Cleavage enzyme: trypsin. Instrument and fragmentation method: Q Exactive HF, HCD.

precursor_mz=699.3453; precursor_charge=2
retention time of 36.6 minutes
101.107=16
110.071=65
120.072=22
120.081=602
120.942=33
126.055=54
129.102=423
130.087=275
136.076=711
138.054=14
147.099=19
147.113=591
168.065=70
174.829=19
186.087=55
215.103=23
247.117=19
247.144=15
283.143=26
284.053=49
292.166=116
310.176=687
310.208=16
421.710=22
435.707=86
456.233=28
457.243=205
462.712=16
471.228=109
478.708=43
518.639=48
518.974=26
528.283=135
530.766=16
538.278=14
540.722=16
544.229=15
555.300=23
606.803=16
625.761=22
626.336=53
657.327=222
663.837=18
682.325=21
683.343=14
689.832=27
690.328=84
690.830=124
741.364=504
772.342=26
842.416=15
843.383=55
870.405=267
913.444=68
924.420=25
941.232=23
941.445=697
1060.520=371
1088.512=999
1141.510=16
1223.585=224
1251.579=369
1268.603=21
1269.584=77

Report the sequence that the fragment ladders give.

A precursor at m/z 699.3453 with charge 2+ means a neutral mass of 1396.676 Da.

Reading the y ions from the C-terminus, with water plus a proton (19.018) as the start:
y1 147.113: +128.095 = K
y2 310.176: +163.063 = Y
y3 457.243: +147.067 = F
y4 528.283: +71.040 = A
y5 657.327: +129.044 = E
y6 772.342: +115.015 = D
y7 843.383: +71.041 = A
From: last y ion; to: whole peptide (MH+); difference: 554.30 = an unassigned stretch

In the b series, reading runs from the N-terminus and begins at a proton (1.007):
b2 186.087: +185.080 = perhaps A + N, or G + Q (order unknown)
b4 456.233: +270.146 = perhaps N + R (order unknown)
b5 555.300: +99.067 = V
b6 626.336: +71.036 = A
b7 741.364: +115.028 = D
b8 870.405: +129.041 = E
b9 941.445: +71.040 = A
b10 1088.512: +147.067 = F
b11 1251.579: +163.067 = Y
Interval from the last b ion to the full peptide (MH+ less H2O): 128.09 = K

What the steps support is [185.080 Da][270.146 Da]VADEAFYK; they leave the rest open.

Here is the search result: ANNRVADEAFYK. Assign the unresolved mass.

AN accounts for the 185.080 gap (calc. 185.080).
NR accounts for the 270.146 gap (calc. 270.144).
The peptide's calculated mass is 1396.674 Da.

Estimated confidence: very high
Fragment matches: b10 at 1088.512, Imm-Y at 136.076, b9 at 941.445, y2 at 310.176, Imm-F at 120.081, y1 at 147.113, b7 at 741.364, y1-H2O at 129.102, a10 at 1060.520, b11 at 1251.579, y1-NH3 at 130.087, b8 at 870.405, a11 at 1223.585, y5 at 657.327, y3 at 457.243, y4 at 528.283, precursor-NH3²⁺ at 690.830, y2-H2O at 292.166, b9²⁺ at 471.228, b8²⁺ at 435.707, a9 at 913.444, y7 at 843.383, b2 at 186.087, b6 at 626.336, b4 at 456.233, y6 at 772.342, b9-NH3 at 924.420, b5 at 555.300, y10²⁺ at 606.803, Imm-K at 101.107, b9-NH3²⁺ at 462.712, a8 at 842.416, b5-NH3 at 538.278